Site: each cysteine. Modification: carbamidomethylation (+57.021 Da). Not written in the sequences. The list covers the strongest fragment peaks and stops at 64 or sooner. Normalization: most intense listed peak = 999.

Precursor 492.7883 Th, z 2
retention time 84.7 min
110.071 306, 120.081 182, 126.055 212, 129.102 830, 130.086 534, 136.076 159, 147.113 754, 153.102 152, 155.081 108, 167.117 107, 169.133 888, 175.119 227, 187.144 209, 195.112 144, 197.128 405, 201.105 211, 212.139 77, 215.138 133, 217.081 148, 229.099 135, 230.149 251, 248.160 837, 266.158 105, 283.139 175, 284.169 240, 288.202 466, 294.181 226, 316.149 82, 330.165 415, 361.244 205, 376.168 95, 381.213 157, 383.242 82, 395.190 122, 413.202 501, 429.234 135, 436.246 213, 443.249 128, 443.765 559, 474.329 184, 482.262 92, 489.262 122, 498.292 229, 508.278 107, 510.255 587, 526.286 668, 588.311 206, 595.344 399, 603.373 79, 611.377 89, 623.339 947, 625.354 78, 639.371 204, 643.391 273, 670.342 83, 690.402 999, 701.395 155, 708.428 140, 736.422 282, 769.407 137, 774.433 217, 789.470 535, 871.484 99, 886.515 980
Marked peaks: imm H (110.071), imm F (120.081), y1-H2O (129.102), y1-NH3 (130.086), y1 (147.113), y2-H2O (266.158), y2 (284.169), y3 (383.242), y7 2+ (436.246), y5 (643.391), b6 (701.395), y6 (774.433), y7 (871.484)
Leading candidate: IPMFIVHK
Chance of being right: 99%
PTMs: none
Calculated monoisotopic mass: 983.5626 Da
Error: -0.6 ppm
Matched intensity: 21%
Cleavages seen: 6 of 7
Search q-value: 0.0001
Protein: Prolyl endopeptidase (Prep, Q9QUR6)
Organism: Mus musculus
Measured neutral mass: 983.562 Da
Residues whose order the peaks leave open: F4-I5

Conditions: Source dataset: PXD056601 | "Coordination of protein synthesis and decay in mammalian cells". The origin of the sample is Mus musculus. The sample was digested using trypsin. Mass spectrometer Orbitrap Exploris 480, fragmentation HCD.